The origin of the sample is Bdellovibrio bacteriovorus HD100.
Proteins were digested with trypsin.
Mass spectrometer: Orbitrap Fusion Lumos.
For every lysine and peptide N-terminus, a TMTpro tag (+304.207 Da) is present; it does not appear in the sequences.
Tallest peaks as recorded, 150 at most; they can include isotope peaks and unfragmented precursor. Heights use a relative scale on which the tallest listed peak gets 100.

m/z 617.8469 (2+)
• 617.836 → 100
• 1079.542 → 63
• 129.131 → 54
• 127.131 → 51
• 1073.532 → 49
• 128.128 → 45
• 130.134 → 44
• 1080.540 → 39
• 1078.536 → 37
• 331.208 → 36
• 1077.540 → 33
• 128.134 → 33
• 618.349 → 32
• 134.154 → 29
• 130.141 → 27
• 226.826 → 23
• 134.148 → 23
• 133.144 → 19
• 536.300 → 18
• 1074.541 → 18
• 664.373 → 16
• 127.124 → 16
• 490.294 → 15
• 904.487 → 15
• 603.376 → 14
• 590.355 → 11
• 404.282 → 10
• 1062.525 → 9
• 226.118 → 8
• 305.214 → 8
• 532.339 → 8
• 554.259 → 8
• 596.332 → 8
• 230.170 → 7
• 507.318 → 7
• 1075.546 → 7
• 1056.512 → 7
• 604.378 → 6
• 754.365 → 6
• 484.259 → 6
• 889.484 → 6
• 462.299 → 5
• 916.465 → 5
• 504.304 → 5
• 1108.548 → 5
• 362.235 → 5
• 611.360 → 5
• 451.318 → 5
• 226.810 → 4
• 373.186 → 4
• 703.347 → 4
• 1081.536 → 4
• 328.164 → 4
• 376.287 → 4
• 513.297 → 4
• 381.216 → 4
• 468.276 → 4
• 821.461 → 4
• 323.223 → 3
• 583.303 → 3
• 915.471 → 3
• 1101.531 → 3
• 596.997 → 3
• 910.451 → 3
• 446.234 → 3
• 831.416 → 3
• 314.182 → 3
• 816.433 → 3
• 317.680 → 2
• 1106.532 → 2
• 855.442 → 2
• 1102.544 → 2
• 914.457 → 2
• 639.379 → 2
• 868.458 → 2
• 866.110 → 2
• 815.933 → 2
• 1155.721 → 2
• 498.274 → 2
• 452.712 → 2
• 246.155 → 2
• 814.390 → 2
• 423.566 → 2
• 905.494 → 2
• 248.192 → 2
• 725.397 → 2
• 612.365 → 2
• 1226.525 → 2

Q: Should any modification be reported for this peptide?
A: No, none.

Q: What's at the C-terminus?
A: Arginine, R.

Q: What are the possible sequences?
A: VQAWDVGR (confidence 0.98)

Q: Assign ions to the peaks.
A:
- 127.12: tag reporter
- 127.13: tag reporter
- 128.13: tag reporter
- 128.13: tag reporter
- 129.13: tag reporter
- 130.13: tag reporter
- 130.14: tag reporter
- 133.14: tag reporter
- 134.15: tag reporter
- 134.15: tag reporter
- 305.21: cleaved tag
- 314.18: y3-NH3
- 331.21: y3
- 376.29: a1
- 404.28: b1
- 446.23: y4
- 532.34: b2
- 603.38: b3
- 604.38: b3 M+1
- 703.35: y6
- 831.42: y7
- 904.49: b5
- 905.49: b5 M+1

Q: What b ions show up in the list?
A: b1, b2, b3 and b5.

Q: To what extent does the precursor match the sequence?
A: Calculated m/z: 617.8468; error: +0.2 ppm.

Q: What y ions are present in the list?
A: y3, y4, y6 and y7.

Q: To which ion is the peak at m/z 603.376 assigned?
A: Peak m/z 603.376 -> b3: the first 3 residues (VQA), charge 1+.